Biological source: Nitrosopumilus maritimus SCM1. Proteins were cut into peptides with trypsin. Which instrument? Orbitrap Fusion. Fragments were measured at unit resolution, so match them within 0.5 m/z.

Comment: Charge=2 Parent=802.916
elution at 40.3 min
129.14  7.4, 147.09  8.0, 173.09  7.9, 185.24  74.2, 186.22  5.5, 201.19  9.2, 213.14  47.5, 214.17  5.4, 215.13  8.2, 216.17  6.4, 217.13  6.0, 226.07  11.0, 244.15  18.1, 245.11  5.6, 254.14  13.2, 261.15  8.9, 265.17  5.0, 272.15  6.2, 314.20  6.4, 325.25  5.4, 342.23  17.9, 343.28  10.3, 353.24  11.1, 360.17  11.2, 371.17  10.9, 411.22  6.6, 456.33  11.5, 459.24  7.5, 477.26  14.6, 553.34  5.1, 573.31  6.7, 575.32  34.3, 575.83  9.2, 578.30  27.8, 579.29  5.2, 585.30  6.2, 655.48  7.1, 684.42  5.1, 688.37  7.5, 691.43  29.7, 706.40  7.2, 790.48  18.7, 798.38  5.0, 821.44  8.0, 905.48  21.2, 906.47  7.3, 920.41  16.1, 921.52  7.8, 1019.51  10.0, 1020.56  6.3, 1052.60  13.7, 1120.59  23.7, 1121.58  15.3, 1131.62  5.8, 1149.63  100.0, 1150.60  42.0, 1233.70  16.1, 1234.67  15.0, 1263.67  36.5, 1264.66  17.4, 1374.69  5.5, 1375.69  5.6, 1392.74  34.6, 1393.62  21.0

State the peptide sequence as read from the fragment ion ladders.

The precursor at m/z 802.916 with charge 2+ has a neutral mass of 1603.817 Da.

The y-ion series, read from the C-terminus, with a start of 19.018 (water plus a proton):
y1 147.09: +128.07 = K/Q
y2 261.15: +114.06 = N
y4 477.26: +216.11 = possibly D + T, or E + S (order not shown)
y5 578.30: +101.04 = T
y6 691.43: +113.13 = L/I
y7 790.48: +99.05 = V
y8 905.48: +115.00 = D
y9 1052.60: +147.12 = F
y10 1149.63: +97.03 = P
y11 1263.67: +114.04 = N
y12 1392.74: +129.07 = E
Last y -> MH+ (whole peptide): 212.08 = possibly D + P, or L/I + V (order not shown)

Series: b; read from: N-terminus; start: a proton (1.007):
b2 213.14: +212.13 = possibly D + P, or L/I + V (order not shown)
b3 342.23: +129.09 = E
b4 456.33: +114.10 = N
b5 553.34: +97.01 = P

From these steps alone: <212.13>ENPFDVLT<216.11>N(K/Q). Each L may be isoleucine.

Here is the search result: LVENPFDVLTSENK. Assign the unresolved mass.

Gap 212.13 -> LV (212.152)
Gap 216.11 -> SE (216.075)
The whole peptide comes to 1603.809 Da, against 1603.817 measured.

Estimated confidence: very high, 99%
Marked peaks: y1-H2O = 129.14 | y1 = 147.09 | a2 = 185.24 | b2 = 213.14 | y2-NH3 = 244.15 | y2 = 261.15 | a3 = 314.20 | b3-NH3 = 325.25 | b3 = 342.23 | b4 = 456.33 | y4-H2O = 459.24 | y4 = 477.26 | b5 = 553.34 | y10++ = 575.32 | y5 = 578.30 | y5 isotope = 579.29 | y6 = 691.43 | y7 = 790.48 | b7-NH3 = 798.38 | y8 = 905.48 | y8 isotope = 906.47 | y9 = 1052.60 | y10-H2O = 1131.62 | y10 = 1149.63 | y10 isotope = 1150.60 | y11 = 1263.67 | y11 isotope = 1264.66 | y12-H2O = 1374.69 | y12-NH3 = 1375.69 | y12 = 1392.74 | y12 isotope = 1393.62